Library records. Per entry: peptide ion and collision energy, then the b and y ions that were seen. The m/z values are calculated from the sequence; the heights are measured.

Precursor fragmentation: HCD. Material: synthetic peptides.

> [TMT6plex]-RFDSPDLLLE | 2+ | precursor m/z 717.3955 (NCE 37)
148.060   5 y1
261.145   7 y2
386.271   2 b1
416.729   1 b5++
474.243   100 b6++
530.785   35 b7++
587.327   24 b8++
643.869   4 b9++
648.367   12 b3
735.399   2 b4
947.478   44 b6
1060.562   25 b7
1173.646   13 b8

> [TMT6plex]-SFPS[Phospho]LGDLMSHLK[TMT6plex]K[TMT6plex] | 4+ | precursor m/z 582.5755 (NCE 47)
317.202   43 b1
328.564   7 y4+++
357.574   2 y5+++
367.270   24 y2++
376.276   28 y1
423.812   41 y3++
464.271   100 b2
492.342   32 y4++
535.858   39 y5++
601.378   22 y6++
657.920   5 y7++
715.434   10 y8++
733.534   9 y2
743.944   5 y9++
846.618   4 y3

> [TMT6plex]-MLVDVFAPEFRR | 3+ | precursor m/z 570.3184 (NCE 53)
175.119   60 y1
239.648   8 y3++
331.220   1 y2
352.696   6 y5++
361.211   76 b1
388.214   1 y6++
474.295   63 b2
478.288   3 y3
573.363   20 b3
688.390   100 b4
704.384   3 y5
787.459   4 b5

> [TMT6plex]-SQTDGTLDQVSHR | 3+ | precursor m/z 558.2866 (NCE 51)
156.593   6 y2++
175.119   100 y1
200.109   3 y3++
312.178   20 y2
317.202   69 b1
399.210   50 y3
445.261   75 b2
498.278   26 y4
546.308   26 b3
626.337   30 y5
661.335   90 b4
718.357   49 b5
741.364   23 y6
819.405   12 b6
854.448   5 y7
1012.517   1 y9
1047.516   2 b8

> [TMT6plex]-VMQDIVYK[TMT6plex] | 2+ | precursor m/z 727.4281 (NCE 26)
329.239   64 b1
376.276   45 y1
460.279   35 b2
539.339   45 y2
588.338   19 b3
638.407   39 y3
703.365   100 b4
751.492   81 y4
816.449   31 b5
866.518   30 y5
915.517   38 b6
994.577   25 y6
1078.580   33 b7
1125.618   82 y7

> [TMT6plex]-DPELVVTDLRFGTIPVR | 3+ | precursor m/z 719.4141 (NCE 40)
175.119   47 y1
274.187   1 y2
345.197   55 b1
371.240   14 y3
442.250   3 b2
473.285   4 y8++
484.324   4 y4
529.827   100 y9++
571.292   27 b3
585.372   3 y5
587.341   2 y10++
637.864   1 y11++
642.393   14 y6
684.377   42 b4
687.399   2 y12++
736.933   3 y13++
783.445   28 b5
786.435   2 b12++
789.462   27 y7
793.475   6 y14++
836.959   11 b13++
857.996   3 y15++
882.513   9 b6
893.501   5 b14++
906.523   46 y16++
942.027   2 b15++
983.561   3 b7
991.562   3 b16++
1058.647   3 y9
1098.588   20 b8
1211.672   1 b9

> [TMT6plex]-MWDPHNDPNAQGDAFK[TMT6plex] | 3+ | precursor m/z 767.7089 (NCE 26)
361.211   2 b1
376.276   7 y1
448.718   3 b5++
505.739   5 b6++
523.344   5 y2
547.290   1 b2
563.253   21 b7++
588.814   16 y9++
594.381   11 y3
611.779   1 b8++
646.328   1 y10++
662.317   100 b3
668.801   7 b9++
703.349   2 y11++
704.319   11 b10++
709.408   4 y4
759.370   4 b4
766.430   21 y5
771.879   3 y12++
796.859   3 b12++
820.405   99 y13++
854.373   6 b13++
889.891   3 b14++
894.488   10 y6
896.429   4 b5
963.426   1 b15++
965.525   6 y7
1010.472   2 b6
1079.568   2 y8
1125.499   9 b7
1176.621   17 y9
1291.648   3 y10
1405.691   3 y11

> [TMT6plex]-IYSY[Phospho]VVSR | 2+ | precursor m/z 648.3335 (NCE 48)
175.119   100 y1
262.151   55 y2
343.254   67 b1
361.219   15 y3
460.288   8 y4
506.318   40 b2
593.350   51 b3
703.317   3 y5
790.349   7 y6
836.379   17 b4
935.448   6 b5
953.413   7 y7

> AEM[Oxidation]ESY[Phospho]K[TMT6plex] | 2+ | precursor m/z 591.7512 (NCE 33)
201.087   26 b2
348.122   22 b3
376.276   38 y1
418.194   4 y4++
477.165   7 b4
491.711   68 y5++
619.305   47 y2
706.337   100 y3
835.380   25 y4
982.415   9 y5

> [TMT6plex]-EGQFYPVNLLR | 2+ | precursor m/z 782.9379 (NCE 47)
175.119   100 y1
288.203   12 y2
359.213   40 b1
401.287   7 y3
416.234   28 b2
515.330   4 y4
544.293   80 b3
691.361   53 b4
711.451   9 y6
854.425   22 b5
874.515   2 y7
951.477   1 b6
1021.583   1 y8
1050.546   1 b7
1206.663   2 y10